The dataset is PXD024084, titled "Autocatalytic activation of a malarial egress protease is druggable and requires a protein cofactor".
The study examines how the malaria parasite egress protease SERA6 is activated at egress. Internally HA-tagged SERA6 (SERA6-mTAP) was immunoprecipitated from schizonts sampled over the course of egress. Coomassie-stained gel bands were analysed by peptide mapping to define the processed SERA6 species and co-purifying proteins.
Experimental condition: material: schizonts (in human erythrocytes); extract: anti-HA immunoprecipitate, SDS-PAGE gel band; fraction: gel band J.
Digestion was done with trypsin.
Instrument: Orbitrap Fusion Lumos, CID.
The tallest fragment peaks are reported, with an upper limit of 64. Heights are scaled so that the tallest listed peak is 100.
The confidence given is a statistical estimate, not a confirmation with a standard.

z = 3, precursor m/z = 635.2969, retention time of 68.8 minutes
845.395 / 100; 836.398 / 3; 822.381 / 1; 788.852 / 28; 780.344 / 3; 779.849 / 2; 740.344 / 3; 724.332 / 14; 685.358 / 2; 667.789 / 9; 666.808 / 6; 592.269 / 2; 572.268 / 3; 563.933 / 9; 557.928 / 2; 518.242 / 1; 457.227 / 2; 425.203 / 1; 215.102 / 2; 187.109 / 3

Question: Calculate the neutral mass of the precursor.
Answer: From (m/z − 1.00728) × 3 we get 1902.869 Da.

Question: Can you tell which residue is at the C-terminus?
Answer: K, that is, lysine.

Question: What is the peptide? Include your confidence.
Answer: DVLELSHYDM[Oxidation]IFYDK, probability 99%

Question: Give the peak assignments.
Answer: 845.395 -> y13^2 | 788.852 -> y12^2 | 724.332 -> y11^2 | 667.789 -> y10^2 | 563.933 -> y13^3 | 666.808 -> b11^2 | 187.109 -> a2 | 572.268 -> y4 | 780.344 -> y12-NH3^2 | 740.344 -> b12^2 | 685.358 -> y5 | 779.849 -> y12-H2O^2 | 215.102 -> b2 | 457.227 -> b4 | 425.203 -> y3